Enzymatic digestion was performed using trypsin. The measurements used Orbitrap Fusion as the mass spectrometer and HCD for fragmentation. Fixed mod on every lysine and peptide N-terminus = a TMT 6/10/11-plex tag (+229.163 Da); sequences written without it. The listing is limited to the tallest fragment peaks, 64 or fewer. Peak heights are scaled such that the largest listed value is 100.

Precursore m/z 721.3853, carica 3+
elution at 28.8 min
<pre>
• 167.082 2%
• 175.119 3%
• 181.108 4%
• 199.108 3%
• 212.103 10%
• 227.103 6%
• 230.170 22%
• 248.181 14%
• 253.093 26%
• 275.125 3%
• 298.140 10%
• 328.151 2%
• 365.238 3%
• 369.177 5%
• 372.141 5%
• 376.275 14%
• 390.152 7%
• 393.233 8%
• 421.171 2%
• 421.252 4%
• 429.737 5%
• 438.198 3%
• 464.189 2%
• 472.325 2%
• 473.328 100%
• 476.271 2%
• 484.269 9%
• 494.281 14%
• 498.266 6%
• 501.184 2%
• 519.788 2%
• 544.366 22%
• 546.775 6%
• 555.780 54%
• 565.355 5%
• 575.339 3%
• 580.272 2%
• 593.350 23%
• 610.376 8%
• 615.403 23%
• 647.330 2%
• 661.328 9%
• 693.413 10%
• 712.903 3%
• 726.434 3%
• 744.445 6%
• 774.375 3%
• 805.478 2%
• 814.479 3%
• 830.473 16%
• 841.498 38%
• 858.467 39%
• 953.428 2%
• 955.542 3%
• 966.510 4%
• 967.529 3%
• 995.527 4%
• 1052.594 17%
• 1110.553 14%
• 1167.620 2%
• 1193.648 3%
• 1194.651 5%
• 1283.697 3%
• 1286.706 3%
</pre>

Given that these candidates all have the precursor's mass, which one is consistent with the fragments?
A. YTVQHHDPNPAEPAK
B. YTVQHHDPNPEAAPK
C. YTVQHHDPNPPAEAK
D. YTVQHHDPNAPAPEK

Select B (YTVQHHDPNPEAAPK). b and y ions matched to peaks: 18 for A, 21 for B, 17 for C and 16 for D.

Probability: 0.99
Ions assigned:
- int(PE-28), 199.108
- int(PN), 212.103
- int(PE), 227.103
- whole tag, 230.170
- int(HD), 253.093
- int(HH), 275.125
- int(PEA), 298.140
- a(1), 365.238
- int(PEAA), 369.177
- y(1), 376.275
- int(HHD), 390.152
- b(1), 393.233
- y(6)(2+), 421.252
- b(5)(2+), 429.737
- int(PNPE), 438.198
- int(HDPN), 464.189
- y(2), 473.328
- b(2)-18, 476.271
- b(2), 494.281
- b(6)(2+), 498.266
- y(3), 544.366
- b(7)-18(2+), 546.775
- b(7)(2+), 555.780
- a(3), 565.355
- b(3)-18, 575.339
- int(PNPEAA), 580.272
- b(3), 593.350
- y(4), 615.403
- b(9)(2+), 661.328
- y(5)-18, 726.434
- y(5), 744.445
- b(11)(2+), 774.375
- a(5), 830.473
- y(6), 841.498
- b(5), 858.467
- y(7), 955.542
- a(6), 967.529
- b(6), 995.527
- y(8), 1052.594
- b(7), 1110.553
- y(9), 1167.620